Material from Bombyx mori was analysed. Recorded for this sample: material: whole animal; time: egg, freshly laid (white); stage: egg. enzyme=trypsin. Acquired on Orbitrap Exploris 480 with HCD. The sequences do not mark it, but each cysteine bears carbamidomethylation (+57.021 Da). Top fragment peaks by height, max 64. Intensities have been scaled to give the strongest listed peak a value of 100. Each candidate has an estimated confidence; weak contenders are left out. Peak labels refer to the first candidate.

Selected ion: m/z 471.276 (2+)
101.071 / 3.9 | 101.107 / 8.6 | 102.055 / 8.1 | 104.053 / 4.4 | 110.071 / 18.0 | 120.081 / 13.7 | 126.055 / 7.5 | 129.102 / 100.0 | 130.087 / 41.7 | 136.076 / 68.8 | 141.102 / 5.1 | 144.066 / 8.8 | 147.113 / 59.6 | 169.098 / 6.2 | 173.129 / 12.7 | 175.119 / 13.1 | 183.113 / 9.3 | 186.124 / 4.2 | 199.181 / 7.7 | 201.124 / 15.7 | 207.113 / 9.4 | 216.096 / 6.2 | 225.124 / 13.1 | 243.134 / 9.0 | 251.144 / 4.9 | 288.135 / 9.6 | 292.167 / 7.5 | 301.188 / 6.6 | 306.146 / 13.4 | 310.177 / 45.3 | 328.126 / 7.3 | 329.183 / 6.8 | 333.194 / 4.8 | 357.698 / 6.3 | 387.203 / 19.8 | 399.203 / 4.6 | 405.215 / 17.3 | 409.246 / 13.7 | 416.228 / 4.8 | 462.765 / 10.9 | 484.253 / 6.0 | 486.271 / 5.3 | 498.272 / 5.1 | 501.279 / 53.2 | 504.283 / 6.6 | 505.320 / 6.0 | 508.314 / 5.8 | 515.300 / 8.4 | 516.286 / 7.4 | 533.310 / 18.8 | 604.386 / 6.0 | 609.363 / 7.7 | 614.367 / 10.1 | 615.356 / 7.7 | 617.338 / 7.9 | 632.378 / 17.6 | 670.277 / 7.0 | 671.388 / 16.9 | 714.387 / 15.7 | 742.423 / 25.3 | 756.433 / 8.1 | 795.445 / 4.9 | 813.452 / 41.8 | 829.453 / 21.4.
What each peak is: 147.11 y1 +K, 310.18 y2 +Y, 409.25 y3 +V, 508.31 y4 +V, 609.36 y5 +T, 756.43 y6 +F, 813.45 y7 +G, 186.12 b2 +KG, 333.19 b3 +F, 533.31 b5 +TV, 632.38 b6 +V, 795.45 b7 +Y, 129.10 y1-H2O, 130.09 y1-NH3, 292.17 y2-H2O, 169.10 b2-NH3, 416.23 b4-H2O, 515.30 b5-H2O, 516.29 b5-NH3, 614.37 b6-H2O, 615.36 b6-NH3, 101.11 a1, 604.39 a6, 462.77 parent-NH3^2, 173.13 internal TV-CO, 183.11 internal TV-H2O, 201.12 internal TV, 288.14 internal GFT-H2O, 306.15 internal GFT, 405.22 internal GFTV, 120.08 immonium F, 136.08 immonium Y
Sequence: KGFTVVYK (99%)
Mods: none | Theoretical neutral mass: 940.5382 Da | Matched intensity: 64% | Cleavages seen: 7 of 7 | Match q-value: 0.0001 | Species: Bombyx mori | Observed mass: 940.537 Da